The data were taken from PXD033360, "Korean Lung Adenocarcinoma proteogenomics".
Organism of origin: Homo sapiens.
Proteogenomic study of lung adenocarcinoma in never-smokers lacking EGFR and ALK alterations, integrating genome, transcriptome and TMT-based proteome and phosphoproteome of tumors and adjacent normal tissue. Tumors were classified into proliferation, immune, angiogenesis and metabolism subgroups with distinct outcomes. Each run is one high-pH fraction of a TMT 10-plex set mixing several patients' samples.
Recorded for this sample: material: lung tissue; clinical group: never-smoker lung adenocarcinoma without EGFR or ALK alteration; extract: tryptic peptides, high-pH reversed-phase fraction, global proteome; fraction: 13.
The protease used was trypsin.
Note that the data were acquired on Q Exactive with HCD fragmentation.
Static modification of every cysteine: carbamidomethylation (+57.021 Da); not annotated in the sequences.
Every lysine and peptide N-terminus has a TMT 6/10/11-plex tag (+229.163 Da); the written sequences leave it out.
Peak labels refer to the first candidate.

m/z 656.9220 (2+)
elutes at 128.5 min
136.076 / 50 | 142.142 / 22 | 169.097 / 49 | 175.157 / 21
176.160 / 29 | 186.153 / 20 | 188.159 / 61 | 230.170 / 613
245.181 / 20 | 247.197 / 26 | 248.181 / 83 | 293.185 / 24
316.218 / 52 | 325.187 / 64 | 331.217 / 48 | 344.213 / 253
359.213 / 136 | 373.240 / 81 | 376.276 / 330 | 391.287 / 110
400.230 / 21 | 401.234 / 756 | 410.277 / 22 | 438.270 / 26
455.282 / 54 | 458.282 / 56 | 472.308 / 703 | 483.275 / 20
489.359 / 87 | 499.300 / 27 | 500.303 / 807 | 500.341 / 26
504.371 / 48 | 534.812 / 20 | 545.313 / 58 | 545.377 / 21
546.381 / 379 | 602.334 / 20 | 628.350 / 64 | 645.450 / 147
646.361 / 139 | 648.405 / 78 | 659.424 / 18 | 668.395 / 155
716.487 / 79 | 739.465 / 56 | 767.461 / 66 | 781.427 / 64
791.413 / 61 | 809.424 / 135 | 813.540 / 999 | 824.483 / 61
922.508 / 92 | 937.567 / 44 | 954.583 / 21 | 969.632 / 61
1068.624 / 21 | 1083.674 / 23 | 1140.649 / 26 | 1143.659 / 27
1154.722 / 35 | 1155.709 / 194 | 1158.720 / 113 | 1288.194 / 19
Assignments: 376.276: y1, 489.359: y2, 546.381: y3, 645.450: y4, 716.487: y5, 813.540: y6, 969.632: y8, 344.213: b1, 401.234: b2, 500.303: b3, 668.395: b5, 767.461: b6, 824.483: b7, 937.567: b8, 483.275: b3-NH3, 316.218: a1, 373.240: a2, 472.308: a3, 739.465: a6, 648.405: prec-NH3++, 169.097: internal PA, 325.187: internal GVPA, 438.270: internal PAVGL, 230.170: whole tag
ID: NGVPAVGLK, 0.99
Modified residues: only the fixed ones
Mass error: +1.1 ppm
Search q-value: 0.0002
Protein match: Coatomer subunit alpha (COPA, P53621)
Protein positions: 994-1002
Organism: Homo sapiens
Residues the ladder does not order: none